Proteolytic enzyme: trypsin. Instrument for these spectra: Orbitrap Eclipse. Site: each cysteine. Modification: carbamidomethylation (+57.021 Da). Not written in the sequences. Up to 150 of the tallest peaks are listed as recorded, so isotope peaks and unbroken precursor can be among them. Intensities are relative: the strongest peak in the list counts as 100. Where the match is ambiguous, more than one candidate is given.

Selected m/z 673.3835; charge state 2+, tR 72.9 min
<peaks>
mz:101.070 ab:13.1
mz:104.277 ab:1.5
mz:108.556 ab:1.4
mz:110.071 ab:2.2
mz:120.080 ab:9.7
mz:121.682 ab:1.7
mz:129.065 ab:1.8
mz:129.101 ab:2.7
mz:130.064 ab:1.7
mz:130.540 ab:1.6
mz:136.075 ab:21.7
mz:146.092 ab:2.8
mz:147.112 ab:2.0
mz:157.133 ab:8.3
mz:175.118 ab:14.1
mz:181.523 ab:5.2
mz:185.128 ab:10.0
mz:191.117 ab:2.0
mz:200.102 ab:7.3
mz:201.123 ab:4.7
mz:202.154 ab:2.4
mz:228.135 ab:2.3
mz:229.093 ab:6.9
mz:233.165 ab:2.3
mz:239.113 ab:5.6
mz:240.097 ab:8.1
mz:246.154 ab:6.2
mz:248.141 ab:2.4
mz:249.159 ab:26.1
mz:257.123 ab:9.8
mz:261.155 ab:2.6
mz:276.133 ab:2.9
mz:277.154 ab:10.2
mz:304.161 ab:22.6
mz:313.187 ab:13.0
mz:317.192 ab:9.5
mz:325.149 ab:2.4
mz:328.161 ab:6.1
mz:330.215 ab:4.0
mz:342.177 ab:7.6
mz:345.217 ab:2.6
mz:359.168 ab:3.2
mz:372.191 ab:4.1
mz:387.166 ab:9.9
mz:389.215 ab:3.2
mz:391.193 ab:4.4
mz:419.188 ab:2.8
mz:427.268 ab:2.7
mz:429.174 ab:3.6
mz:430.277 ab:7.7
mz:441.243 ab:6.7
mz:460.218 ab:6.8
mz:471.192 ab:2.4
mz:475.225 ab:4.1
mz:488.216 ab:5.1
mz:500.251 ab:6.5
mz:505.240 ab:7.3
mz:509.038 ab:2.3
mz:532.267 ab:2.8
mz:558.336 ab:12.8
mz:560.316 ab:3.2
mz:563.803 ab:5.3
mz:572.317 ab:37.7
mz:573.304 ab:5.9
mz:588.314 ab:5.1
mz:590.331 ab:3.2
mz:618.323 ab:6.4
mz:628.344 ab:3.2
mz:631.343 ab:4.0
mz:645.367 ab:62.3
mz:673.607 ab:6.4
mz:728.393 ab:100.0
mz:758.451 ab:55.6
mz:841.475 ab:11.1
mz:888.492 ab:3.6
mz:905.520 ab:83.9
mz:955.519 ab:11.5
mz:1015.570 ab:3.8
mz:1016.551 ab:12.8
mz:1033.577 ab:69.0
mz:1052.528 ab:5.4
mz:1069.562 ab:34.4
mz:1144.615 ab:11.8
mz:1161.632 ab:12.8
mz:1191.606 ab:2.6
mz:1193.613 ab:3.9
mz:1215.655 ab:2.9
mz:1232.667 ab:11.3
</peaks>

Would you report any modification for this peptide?
No, none.

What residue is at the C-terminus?
R, that is, arginine.

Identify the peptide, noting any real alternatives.
IAQQFLSQLAAR
Probability correct: 99%
Not ruled out: none

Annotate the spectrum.
175.118 -> y1 | 246.154 -> y2 | 317.192 -> y3 | 430.277 -> y4 | 558.336 -> y5 | 645.367 -> y6 | 758.451 -> y7 | 905.520 -> y8 | 1033.577 -> y9 | 1161.632 -> y10 | 1232.667 -> y11 | 185.128 -> b2 | 313.187 -> b3 | 441.243 -> b4 | 588.314 -> b5 | 628.344 -> y6-NH3 | 888.492 -> y8-NH3 | 1015.570 -> y9-H2O | 1016.551 -> y9-NH3 | 1144.615 -> y10-NH3 | 572.317 -> y10-H2O^2+ | 1215.655 -> y11-NH3 | 157.133 -> a2 | 560.316 -> a5 | 200.102 -> internal AQ | 201.123 -> internal LS | 248.141 -> internal QF-CO | 257.123 -> internal QQ | 276.133 -> internal QF | 328.161 -> internal AQQ | 389.215 -> internal QFL | 475.225 -> internal AQQF | 101.070 -> Imm-Q | 120.080 -> Imm-F
Apparently also in the isolation window: YLNNLPVLDER (2+, m/z 673.36): 277.154 -> b2 | 304.161 -> y2 | 419.188 -> y3 | 505.240 -> b4 | 532.267 -> y4 | 618.323 -> b5 | 631.343 -> y5 | 728.393 -> y6 | 841.475 -> y7 | 955.519 -> y8 | 1069.562 -> y9